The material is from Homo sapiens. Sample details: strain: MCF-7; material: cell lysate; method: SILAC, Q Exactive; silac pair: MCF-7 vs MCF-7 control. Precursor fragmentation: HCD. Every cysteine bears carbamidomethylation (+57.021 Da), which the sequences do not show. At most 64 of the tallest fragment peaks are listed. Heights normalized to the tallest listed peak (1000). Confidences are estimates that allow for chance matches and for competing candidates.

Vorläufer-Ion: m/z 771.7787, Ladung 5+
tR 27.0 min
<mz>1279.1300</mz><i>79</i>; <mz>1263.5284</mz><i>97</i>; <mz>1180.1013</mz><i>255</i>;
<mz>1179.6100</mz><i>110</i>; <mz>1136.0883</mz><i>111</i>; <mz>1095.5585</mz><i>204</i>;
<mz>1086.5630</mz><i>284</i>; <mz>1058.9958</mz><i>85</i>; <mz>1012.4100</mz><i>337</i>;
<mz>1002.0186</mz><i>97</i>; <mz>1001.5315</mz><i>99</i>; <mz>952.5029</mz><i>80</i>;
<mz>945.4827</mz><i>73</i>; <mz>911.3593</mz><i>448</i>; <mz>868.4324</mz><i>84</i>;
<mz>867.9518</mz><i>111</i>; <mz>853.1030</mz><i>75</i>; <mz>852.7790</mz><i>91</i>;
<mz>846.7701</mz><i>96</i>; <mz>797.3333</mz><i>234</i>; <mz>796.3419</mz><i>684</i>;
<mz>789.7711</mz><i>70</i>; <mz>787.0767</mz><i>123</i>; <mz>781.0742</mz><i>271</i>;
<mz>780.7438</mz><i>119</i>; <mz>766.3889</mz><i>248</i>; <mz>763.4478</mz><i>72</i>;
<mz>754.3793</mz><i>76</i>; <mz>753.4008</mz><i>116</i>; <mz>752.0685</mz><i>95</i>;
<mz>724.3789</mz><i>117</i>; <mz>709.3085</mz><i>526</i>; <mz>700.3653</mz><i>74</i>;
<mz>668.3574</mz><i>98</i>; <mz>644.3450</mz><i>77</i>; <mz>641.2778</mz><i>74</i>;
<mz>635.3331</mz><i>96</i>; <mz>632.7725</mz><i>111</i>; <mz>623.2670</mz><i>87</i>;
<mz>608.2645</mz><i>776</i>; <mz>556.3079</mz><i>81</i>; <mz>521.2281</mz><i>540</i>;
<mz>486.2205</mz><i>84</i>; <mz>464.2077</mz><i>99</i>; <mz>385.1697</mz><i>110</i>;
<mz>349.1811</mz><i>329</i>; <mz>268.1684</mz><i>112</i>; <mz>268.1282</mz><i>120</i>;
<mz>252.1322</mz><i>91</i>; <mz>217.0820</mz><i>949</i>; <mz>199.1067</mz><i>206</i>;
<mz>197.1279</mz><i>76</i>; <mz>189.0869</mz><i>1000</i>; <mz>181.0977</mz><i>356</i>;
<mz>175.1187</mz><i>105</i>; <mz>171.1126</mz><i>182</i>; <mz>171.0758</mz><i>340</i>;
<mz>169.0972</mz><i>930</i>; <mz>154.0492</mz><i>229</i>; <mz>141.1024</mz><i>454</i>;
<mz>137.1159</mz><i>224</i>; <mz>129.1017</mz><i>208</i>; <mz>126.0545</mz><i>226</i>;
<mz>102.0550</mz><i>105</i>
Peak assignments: 189.0869 (a2), 217.0820 (b2), 169.0972 (internal-PA), 608.2645 (y6), 796.3419 (y8), 521.2281 (y5), 709.3085 (y7), 141.1024 (internal-PA-CO), 911.3593 (y9), 181.0977 (internal-TP-H2O), 1012.4100 (y10), 349.1811 (y3), 199.1067 (internal-TP), 171.1126 (internal-VA), 632.7725 (y13-NH3^2+), 385.1697 (b4), 102.0550 (immonium E), 175.1187 (y1), 464.2077 (y4), 1263.5284 (y13-H2O), 486.2205 (internal-PTATD), 1279.1300 (b26-NH3^2+), 197.1279 (internal-PV), 641.2778 (y13^2+)
Ranking: {"SEPAPASAAKQEKPAEKPAETPVATSPTATDSTSGDSSR": 0.90}
Modifications: none; Elemental formula: C159H260N46O65; Mass error: +3.0 ppm